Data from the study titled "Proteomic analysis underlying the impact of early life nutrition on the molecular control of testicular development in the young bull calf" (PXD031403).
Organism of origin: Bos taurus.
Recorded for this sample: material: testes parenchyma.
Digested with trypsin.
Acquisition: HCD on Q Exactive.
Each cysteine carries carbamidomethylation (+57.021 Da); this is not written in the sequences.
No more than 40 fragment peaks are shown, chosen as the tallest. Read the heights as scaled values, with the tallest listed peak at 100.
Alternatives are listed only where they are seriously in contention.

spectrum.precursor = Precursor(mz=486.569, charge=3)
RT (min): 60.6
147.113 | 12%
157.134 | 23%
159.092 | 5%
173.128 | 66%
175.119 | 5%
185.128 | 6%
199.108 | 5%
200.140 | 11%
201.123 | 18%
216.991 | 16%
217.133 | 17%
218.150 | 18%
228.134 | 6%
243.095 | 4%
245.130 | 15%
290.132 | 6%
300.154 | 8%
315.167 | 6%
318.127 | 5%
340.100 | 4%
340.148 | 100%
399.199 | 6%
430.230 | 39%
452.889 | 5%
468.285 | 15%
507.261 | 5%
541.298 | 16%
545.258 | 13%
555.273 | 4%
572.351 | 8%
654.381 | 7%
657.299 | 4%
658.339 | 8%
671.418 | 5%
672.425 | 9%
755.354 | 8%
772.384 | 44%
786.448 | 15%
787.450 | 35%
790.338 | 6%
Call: TPELNLDQ(deam)FHDK (confidence 0.60)
Measured neutral mass: 1456.685 Da
Peak identities: 147.113 y1, 199.108 b2, 300.154 a3, 399.199 y3, 452.889 y11+++, 555.273 b5, 657.299 y5-H2O, 790.338 y6